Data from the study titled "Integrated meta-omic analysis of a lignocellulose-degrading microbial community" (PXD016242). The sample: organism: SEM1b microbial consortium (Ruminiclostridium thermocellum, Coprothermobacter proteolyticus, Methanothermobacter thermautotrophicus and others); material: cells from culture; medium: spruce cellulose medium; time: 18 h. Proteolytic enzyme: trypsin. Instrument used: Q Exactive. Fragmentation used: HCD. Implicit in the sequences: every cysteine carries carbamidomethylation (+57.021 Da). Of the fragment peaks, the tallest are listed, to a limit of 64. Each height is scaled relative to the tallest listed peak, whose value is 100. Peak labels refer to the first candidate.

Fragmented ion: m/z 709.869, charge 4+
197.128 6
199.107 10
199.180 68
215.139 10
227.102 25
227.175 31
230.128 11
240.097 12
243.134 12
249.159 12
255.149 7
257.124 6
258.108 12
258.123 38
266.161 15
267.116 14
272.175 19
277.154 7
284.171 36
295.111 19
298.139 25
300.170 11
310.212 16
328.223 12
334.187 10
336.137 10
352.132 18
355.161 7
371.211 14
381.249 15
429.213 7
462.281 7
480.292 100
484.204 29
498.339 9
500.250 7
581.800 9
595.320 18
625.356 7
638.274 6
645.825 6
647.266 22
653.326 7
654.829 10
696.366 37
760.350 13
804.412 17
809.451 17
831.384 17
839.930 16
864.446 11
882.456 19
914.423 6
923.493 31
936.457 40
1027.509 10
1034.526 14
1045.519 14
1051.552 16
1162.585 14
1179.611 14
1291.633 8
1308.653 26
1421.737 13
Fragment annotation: {"int(PV)": 197.128, "int(PE-CO)": 199.107, "a2": 199.180, "int(IT)": 215.139, "int(PE)": 227.102, "b2": 227.175, "int(AW-CO)": 230.128, "int(EQ-H2O)": 240.097, "int(LE)": 243.134, "int(YI-CO)": 249.159, "int(QQ)": 257.124, "int(EQ)": 258.108, "int(AW)": 258.123, "y2-H2O": 266.161, "int(WL-CO)": 272.175, "int(YI)": 277.154, "y2": 284.171, "int(APE)": 298.139, "int(WL)": 300.170, "b3-H2O": 310.212, "b3": 328.223, "int(PVH)": 334.187, "int(PEAG)": 355.161, "b4-H2O": 381.249, "int(WLE)": 429.213, "y4-H2O": 462.281, "y4": 480.292, "int(PEAGE)": 484.204, "int(AWLE)": 500.250, "y10-NH3++": 581.800, "y5": 595.320, "b6": 625.356, "y11-H2O++": 645.825, "int(PEAGEY)": 647.266, "y23++++": 653.326, "y11++": 654.829, "y6": 696.366, "y13++": 804.412, "y7": 809.451, "y14++": 839.930, "b9-H2O": 864.446, "b9": 882.456, "y8": 923.493, "b10-H2O": 1027.509, "y9-NH3": 1034.526, "b10": 1045.519, "y9": 1051.552, "y10-NH3": 1162.585, "y10": 1179.611, "y11-NH3": 1291.633, "y11": 1308.653, "y12": 1421.737}
Hits:
#1 LITAPEAGEYIAWLEQQNLTDPVHK, 0.99
Modifications: none | Molecular formula: C129H198N32O40 | Theoretical neutral mass: 2835.4443 Da | Intensity explained: 84% | Backbone bonds with an ion: 17 of 24 | Protein: Metal-dependent carboxypeptidase (ctaQ, B5Y9R3) | Residues: 51-75 | Organism: Coprothermobacter proteolyticus